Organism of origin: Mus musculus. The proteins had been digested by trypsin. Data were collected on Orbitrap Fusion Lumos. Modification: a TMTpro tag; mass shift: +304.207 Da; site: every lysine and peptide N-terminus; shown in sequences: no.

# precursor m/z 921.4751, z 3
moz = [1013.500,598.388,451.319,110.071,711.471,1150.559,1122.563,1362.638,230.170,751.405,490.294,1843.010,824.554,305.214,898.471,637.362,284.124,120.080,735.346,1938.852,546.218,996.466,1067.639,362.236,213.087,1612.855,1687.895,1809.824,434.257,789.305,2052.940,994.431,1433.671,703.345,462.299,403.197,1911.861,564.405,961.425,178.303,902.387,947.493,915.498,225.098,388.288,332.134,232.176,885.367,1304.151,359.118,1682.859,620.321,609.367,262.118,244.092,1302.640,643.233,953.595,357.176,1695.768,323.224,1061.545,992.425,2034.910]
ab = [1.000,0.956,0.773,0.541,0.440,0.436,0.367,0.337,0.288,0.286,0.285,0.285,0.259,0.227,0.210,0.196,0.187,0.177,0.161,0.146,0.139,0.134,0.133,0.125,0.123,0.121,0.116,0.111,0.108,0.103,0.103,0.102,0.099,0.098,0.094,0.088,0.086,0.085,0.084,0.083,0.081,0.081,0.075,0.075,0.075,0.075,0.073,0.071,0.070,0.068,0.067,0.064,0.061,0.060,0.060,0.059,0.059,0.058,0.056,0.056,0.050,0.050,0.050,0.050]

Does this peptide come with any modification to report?
The answer is no.

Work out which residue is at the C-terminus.
Lysine, symbol K.

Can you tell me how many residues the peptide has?
18 amino acid residues.

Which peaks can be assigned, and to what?
451.319 [y1+] | 598.388 [y2+] | 711.471 [y3+] | 824.554 [y4+] | 953.595 [y5+] | 1067.639 [y6+] | 1612.855 [y11+] | 362.236 [b1+] | 490.294 [b2+] | 637.362 [b3+] | 751.405 [b4+] | 898.471 [b5+] | 1013.500 [b6+] | 1150.559 [b7+] | 1362.638 [b9+] | 1433.671 [b10+] | 1695.768 [b12+] | 1809.824 [b13+] | 1938.852 [b14+] | 996.466 [b6-NH3+] | 961.425 [b14-NH3++] | 2034.910 [b15-NH3+] | 462.299 [a2+] | 609.367 [a3+] | 1122.563 [a7+] | 213.087 [internal PD] | 244.092 [internal NE] | 262.118 [internal FN] | 284.124 [internal PDA] | 357.176 [internal NEL] | 359.118 [internal DNE] | 546.218 [internal PDAFD] | 110.071 [immonium H] | 120.080 [immonium F] | 305.214 [cleaved tag]

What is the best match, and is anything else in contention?
GQFNFDHPDAFDNELIFK
Reliability: 0.99

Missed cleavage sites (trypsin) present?
None were missed.

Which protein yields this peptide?
Uridine-cytidine kinase 2 (Uck2, Q99PM9), residues 79 to 96.